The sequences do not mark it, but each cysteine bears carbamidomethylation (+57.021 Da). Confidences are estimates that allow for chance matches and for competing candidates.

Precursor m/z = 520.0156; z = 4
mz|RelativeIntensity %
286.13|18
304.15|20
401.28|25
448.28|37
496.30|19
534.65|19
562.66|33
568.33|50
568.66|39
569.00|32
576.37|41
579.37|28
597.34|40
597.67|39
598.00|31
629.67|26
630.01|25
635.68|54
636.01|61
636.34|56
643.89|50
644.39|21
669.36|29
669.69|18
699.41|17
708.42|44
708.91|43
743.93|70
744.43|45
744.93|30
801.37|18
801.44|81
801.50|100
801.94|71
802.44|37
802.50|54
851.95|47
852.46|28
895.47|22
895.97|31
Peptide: ATDSTDAEEDKIPKKSSVR
Match confidence: almost certain, 99%
Lower-ranked matches: -
Mods: none; Elemental formula: C85H145N25O35; Matched intensity: 45%; Cleavages seen: 12 of 18; Taxon: Homo sapiens; Cleavage: one end was not made by the enzyme; Residues the ladder does not order: D10-I12, P13-K14, S16-R19
Peaks accounted for:
| m/z | ion |
|---|---|
| 401.28 | y7++ |
| 448.28 | y4+ |
| 496.30 | y13+++ |
| 534.65 | y14+++ |
| 568.33 | y15+++ |
| 576.37 | y5+ |
| 579.37 | y10++ |
| 597.34 | y16+++ |
| 636.01 | y17+++ |
| 643.89 | y11++ |
| 669.36 | y18+++ |
| 699.41 | y12-H2O++ |
| 708.42 | y12++ |
| 743.93 | y13++ |
| 801.50 | y7+ |
| 851.95 | y15++ |
| 895.47 | y16++ |

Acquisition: Biological source: Homo sapiens. Recorded for this sample: material: neural retina; clinical group: healthy (no visual impairment). Enzyme used for proteolysis: chymotrypsin. Measurements were performed with timsTOF Pro 2 as the instrument. Fragment m/z values are accurate only to about 0.5.